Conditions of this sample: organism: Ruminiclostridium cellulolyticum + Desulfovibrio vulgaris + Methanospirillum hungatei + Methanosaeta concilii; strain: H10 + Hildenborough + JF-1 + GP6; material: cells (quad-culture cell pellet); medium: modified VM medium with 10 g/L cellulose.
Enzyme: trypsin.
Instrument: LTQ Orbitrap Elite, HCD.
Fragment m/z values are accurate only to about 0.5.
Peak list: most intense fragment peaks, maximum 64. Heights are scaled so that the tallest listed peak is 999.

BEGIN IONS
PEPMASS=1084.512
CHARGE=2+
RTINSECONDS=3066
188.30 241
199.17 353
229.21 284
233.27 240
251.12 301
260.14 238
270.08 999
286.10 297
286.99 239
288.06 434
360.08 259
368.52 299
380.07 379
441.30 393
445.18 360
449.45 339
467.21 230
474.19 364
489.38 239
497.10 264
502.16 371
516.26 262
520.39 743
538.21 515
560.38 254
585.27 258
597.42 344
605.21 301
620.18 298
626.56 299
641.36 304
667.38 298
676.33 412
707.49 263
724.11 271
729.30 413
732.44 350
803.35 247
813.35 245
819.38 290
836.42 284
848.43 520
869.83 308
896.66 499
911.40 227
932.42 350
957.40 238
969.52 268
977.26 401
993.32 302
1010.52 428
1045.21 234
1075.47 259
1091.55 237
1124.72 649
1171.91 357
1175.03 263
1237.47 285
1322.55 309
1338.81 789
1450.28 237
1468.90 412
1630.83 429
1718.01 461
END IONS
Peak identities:
199.17: b2-H2O
260.14: y2 or a3
270.08: b3-H2O
288.06: b3
520.39: y4
538.21: b5
667.38: y5
813.35: b7-NH3
896.66: y7
1010.52: y8
1075.47: p-H2O^2+
1124.72: y9
1237.47: y10
1338.81: y11
1630.83: y13
1718.01: y14
Candidates:
1. DTAYSYETINNNDFFLIK | 0.99
Mods: none; Calculated mass: 2167.0110 Da; Backbone bonds with an ion: 10 of 17; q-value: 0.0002; From protein: Uncharacterized protein (Ccel_2529, B8I692); Location: 666-683; Observed mass: 2167.009 Da; Order not fixed by the main ion series: D1-A3, Y6-E7, N12-D13, F15-K18